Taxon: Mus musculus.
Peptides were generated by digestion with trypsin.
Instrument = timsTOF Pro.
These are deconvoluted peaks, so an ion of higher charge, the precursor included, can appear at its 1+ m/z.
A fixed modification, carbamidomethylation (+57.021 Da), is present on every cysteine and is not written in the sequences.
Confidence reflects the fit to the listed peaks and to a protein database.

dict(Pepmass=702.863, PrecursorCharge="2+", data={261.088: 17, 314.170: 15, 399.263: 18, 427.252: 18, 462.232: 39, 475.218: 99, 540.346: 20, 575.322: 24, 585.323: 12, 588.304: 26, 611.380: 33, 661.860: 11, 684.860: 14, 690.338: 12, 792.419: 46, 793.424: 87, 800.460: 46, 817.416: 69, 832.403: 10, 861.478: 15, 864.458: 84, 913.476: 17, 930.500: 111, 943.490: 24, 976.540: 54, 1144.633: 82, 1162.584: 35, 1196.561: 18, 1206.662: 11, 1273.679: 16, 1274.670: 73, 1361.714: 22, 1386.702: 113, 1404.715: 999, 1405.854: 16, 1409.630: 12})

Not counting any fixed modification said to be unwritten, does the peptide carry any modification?
Yes. Reportable: hydroxyisobutyrylation on K3.

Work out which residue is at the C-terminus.
K, that is, lysine.

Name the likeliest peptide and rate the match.
MEK(hib)LNQLWEK (90%)

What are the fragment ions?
{"1404.715": "precursor+", "930.500": "y7+", "475.218": "b3+", "1144.633": "y8+", "817.416": "y6+", "462.232": "y3+", "588.304": "b4+", "943.490": "b7+", "575.322": "y4+", "261.088": "b2+", "913.476": "y7-NH3+", "1273.679": "y9+"}

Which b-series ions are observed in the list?
b2, b3, b4 and b7.